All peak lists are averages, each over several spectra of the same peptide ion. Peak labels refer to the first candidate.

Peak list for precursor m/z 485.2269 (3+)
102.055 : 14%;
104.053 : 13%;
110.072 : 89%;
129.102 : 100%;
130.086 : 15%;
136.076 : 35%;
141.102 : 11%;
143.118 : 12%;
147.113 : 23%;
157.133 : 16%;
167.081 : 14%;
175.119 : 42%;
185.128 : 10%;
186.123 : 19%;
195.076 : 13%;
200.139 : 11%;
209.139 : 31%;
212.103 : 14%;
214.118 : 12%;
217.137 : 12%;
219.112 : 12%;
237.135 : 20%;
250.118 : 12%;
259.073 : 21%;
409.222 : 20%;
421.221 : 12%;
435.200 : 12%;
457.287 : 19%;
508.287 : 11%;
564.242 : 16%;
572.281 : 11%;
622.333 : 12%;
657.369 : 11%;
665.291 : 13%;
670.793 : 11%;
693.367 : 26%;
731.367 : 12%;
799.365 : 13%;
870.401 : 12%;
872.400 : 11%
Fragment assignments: 175.12 is y(1) | 435.20 is y(3) | 564.24 is y(4) | 665.29 is y(5) | 670.79 is y(11) 2+ | 185.13 is b(2) | 157.13 is a(2) | 102.06 is E immonium | 104.05 is M immonium
Suggested sequence: IAKEEM[Oxidation]ATEMER (prob. 0.99)
PTMs: oxidation on M6; Monoisotopic mass: 1452.6589 Da; Bond coverage: 6 of 11; Protein match: Cysteine desulfurase IscS (iscS, P0A6B7); Organism: Escherichia coli; Residues whose order the peaks leave open: K3-A7, M10-E11

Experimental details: Source species: Escherichia coli. MS/MS fragmentation: HCD.